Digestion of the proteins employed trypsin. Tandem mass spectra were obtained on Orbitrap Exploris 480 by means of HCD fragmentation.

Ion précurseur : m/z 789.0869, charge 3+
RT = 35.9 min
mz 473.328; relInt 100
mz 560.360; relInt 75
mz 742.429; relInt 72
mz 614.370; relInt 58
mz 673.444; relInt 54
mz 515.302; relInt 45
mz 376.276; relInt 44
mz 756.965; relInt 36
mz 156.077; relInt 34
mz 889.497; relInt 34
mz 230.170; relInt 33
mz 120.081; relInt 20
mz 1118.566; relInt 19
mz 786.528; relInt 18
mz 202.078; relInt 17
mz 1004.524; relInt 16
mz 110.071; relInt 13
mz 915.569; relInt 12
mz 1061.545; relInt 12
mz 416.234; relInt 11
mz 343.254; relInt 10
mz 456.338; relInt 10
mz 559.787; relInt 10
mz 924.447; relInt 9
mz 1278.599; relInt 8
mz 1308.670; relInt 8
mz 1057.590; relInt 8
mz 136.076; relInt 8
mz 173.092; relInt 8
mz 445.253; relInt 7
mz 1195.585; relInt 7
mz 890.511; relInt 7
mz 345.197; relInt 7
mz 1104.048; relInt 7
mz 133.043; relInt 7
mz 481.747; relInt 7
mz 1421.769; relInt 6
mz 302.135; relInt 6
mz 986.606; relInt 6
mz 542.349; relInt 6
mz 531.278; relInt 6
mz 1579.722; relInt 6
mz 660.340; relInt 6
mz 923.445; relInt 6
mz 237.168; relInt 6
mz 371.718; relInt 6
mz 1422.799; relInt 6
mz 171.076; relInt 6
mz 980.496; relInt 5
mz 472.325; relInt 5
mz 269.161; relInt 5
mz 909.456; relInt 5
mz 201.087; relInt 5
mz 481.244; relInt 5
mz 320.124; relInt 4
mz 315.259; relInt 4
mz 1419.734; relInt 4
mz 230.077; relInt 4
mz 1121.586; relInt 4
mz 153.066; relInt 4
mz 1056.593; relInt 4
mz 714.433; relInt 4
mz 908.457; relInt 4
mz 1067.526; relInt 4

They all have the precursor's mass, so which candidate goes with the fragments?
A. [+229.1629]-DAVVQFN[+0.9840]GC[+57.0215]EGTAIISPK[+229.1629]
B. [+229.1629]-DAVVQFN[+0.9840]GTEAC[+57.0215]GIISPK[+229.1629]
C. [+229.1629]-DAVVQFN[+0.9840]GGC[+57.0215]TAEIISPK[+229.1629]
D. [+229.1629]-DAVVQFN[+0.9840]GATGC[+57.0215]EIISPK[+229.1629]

Which one? C, [+229.1629]-DAVVQFN[+0.9840]GGC[+57.0215]TAEIISPK[+229.1629]. Matching b and y ions: 15 for A, 15 for B, 19 for C and 16 for D.

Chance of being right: 99%
Peak identities:
- 473.328: y2
- 560.360: y3
- 742.429: b5
- 614.370: b4
- 673.444: y4
- 515.302: b3
- 376.276: y1
- 889.497: b6
- 230.170: intact tag
- 120.081: imm(F)
- 1118.566: b9
- 786.528: y5
- 1004.524: b7
- 915.569: y6
- 1061.545: b8
- 416.234: b2
- 1278.599: b10
- 173.092: internal TA
- 345.197: b1
- 133.043: imm(C(cam))
- 302.135: internal TAE
- 986.606: y7
- 542.349: y3-H2O
- 1579.722: b13
- 237.168: y2++
- 201.087: internal AE
- 320.124: internal FN[+0.9840]G
- 230.077: internal N[+0.9840]GG
- 714.433: a5